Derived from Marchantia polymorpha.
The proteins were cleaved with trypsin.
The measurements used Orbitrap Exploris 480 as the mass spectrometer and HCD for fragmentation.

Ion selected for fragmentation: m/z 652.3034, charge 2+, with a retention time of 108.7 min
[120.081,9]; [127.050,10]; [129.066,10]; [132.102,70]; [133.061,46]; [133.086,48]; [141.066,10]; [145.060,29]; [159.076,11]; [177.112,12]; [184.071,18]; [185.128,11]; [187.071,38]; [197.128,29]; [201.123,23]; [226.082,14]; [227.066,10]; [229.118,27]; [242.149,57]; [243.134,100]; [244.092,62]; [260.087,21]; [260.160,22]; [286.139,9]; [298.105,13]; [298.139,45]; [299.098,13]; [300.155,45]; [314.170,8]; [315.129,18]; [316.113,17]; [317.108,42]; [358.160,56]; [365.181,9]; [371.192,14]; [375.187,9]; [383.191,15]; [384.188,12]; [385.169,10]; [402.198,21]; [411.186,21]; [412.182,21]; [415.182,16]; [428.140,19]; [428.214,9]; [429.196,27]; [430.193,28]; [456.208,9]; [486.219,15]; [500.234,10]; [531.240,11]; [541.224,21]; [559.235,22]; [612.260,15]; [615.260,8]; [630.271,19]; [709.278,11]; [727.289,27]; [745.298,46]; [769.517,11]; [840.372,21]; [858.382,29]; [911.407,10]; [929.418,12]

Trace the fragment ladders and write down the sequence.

The precursor ion at m/z 652.3034 carries charge 2+, so its neutral mass is 1302.592 Da.

The y ladder begins at 19.018 (water plus a proton) and is read from the C-terminus:
y1 132.102: +113.084 = L/I
y2 260.160: +128.058 = Q
y3 375.187: +115.027 = D
Taking the last y ion from MH+ leaves 928.41 = residues not identified by this step

b ions read from the N-terminal end; the starting point is a proton (1.007):
b2 145.060: +144.053 = a gap, perhaps G + S
b4 317.108: +172.048 = a gap, perhaps D + G
b5 430.193: +113.085 = L/I
b6 559.235: +129.042 = E
b7 630.271: +71.036 = A
b8 745.298: +115.027 = D
b9 858.382: +113.084 = L/I
b10 929.418: +71.036 = A
Gap between the last b ion and the whole peptide (MH+, less water): 356.17 = residues not identified by this step

The steps fix [144.053][172.048]LEADLADQL, where a mass stands for residues that they leave open. Leu and Ile weigh the same, so both are written L.

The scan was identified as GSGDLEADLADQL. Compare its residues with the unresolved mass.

GS weighs 144.053, for the gap of 144.053.
GD weighs 172.048, for the gap of 172.048.
The whole peptide comes to 1302.594 Da, against 1302.592 measured.

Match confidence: 99%
Ion assignments: b2-H2O = 127.050 | y1 = 132.102 | b2 = 145.060 | int AD-CO = 159.076 | b3-H2O = 184.071 | int LA = 185.128 | int AD = 187.071 | int DL-CO = 201.123 | int DL = 229.118 | y2-H2O = 242.149 | y2-NH3 = 243.134 | int DQ = 244.092 | int SGD = 260.087 | y2 = 260.160 | int GDL = 286.139 | int EAD-H2O = 298.105 | b4-H2O = 299.098 | int ADL = 300.155 | int LEA = 314.170 | int ADQ = 315.129 | int EAD = 316.113 | b4 = 317.108 | y3-NH3 = 358.160 | int ADLA = 371.192 | y3 = 375.187 | a5 = 402.198 | b5-H2O = 412.182 | int GDLE = 415.182 | y4-H2O = 428.214 | y4-NH3 = 429.196 | b5 = 430.193 | a6 = 531.240 | b6-H2O = 541.224 | b6 = 559.235 | b7-H2O = 612.260 | b7 = 630.271 | b8-H2O = 727.289 | b8 = 745.298 | b9-H2O = 840.372 | b9 = 858.382 | b10-H2O = 911.407 | b10 = 929.418